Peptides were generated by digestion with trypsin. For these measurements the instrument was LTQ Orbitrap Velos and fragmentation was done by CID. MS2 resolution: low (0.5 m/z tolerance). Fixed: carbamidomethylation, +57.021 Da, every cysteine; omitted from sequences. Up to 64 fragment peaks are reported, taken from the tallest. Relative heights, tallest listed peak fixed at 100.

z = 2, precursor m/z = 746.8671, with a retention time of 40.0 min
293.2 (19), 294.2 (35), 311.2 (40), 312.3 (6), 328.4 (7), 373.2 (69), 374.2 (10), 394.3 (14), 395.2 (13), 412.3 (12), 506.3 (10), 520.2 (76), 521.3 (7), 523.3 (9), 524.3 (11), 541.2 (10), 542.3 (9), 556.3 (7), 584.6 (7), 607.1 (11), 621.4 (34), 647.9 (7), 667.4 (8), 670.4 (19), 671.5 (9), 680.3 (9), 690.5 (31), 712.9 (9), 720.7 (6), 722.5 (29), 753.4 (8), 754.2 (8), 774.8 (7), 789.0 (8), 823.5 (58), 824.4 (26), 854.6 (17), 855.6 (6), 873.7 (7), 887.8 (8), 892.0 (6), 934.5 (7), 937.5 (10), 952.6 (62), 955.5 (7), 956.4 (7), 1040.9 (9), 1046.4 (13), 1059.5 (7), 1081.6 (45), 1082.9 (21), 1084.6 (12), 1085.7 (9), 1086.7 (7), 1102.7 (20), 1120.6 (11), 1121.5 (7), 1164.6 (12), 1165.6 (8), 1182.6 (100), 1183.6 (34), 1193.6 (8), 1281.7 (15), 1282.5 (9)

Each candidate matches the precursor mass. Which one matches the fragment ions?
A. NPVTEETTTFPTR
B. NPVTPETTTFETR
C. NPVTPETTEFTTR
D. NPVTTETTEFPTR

NPVTEETTTFPTR, listed as A.

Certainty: confident, 99%
Labelled peaks:
373.2: y3+
520.2: y4+
621.4: y5+
722.5: y6+
823.5: y7+
952.6: y8+
1081.6: y9+
1182.6: y10+
1281.7: y11+
311.2: b3+
412.3: b4+
670.4: b6+
1120.6: b10+
934.5: y8-H2O+
1164.6: y10-H2O+
293.2: b3-H2O+
294.2: b3-NH3+
394.3: b4-H2O+
523.3: b5-H2O+
524.3: b5-NH3+
753.4: b7-H2O+
854.6: b8-H2O+
955.5: b9-H2O+
956.4: b9-NH3+
541.2: b5+ or y9++
374.2: y3+ 13C
521.3: y4+ 13C
671.5: b6+ 13C
824.4: y7+ 13C
855.6: b8-H2O+ 13C
1121.5: b10+ 13C
1183.6: y10+ 13C